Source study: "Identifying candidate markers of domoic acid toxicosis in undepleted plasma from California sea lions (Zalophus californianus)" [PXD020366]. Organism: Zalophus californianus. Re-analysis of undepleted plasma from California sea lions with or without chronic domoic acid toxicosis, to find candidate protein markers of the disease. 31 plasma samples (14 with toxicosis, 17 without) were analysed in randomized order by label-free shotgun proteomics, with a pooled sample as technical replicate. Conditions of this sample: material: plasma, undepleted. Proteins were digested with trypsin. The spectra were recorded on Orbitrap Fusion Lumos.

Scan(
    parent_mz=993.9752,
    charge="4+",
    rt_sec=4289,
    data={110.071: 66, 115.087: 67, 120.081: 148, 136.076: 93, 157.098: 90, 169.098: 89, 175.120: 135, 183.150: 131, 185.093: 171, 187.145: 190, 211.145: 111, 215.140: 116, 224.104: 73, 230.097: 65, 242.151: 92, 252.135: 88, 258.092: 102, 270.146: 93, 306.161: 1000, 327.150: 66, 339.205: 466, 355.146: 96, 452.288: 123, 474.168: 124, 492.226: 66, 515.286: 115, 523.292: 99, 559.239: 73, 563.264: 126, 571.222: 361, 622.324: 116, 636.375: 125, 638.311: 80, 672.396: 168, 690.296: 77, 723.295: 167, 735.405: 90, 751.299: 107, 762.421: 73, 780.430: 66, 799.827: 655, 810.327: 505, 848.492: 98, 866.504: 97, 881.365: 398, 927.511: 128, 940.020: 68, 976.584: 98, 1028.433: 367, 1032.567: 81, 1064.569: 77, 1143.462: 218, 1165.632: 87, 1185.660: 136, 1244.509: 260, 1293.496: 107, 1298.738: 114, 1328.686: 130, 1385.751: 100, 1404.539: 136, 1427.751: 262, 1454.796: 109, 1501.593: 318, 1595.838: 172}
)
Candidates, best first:
#1 GSPSPLQLPLGFLYVHHTYVPAPPC[Carbamidomethyl]TDFASC[Carbamidomethyl]AADMR: 0.90
Modified residues: carbamidomethylation on C25 and carbamidomethylation on C31 | Molecular formula: C179H266N46O51S3 | Precursor mass error: -2.0 ppm | Bond coverage: 14 of 35 | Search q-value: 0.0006 | Measured neutral mass: 3971.872 Da
What each peak is: 306.161 = y2, 799.827 = y14^2+, 810.327 = y7, 339.205 = internal PLQ, 881.365 = y8, 1028.433 = y9, 571.222 = internal PPC[Carbamidomethyl]TD, 1501.593 = y13, 1244.509 = y11, 1143.462 = y10, 185.093 = internal SP, 723.295 = y6, 120.081 = imm F, 1404.539 = y12, 175.120 = y1, 183.150 = internal PL-CO, 563.264 = y5, 636.375 = internal PSPLQL, 474.168 = internal PC[Carbamidomethyl]TD, 452.288 = internal PLQL, 211.145 = internal PL, 751.299 = y13^2+, 258.092 = internal PC[Carbamidomethyl], 523.292 = internal FLYV, 355.146 = internal PPC[Carbamidomethyl], 136.076 = imm Y, 242.151 = internal LQ, 157.098 = internal SP-CO, 169.098 = internal PA, 762.421 = b8-H2O, 224.104 = b3-H2O, 780.430 = b8, 110.071 = imm H, 492.226 = y4, 230.097 = internal PC[Carbamidomethyl]-CO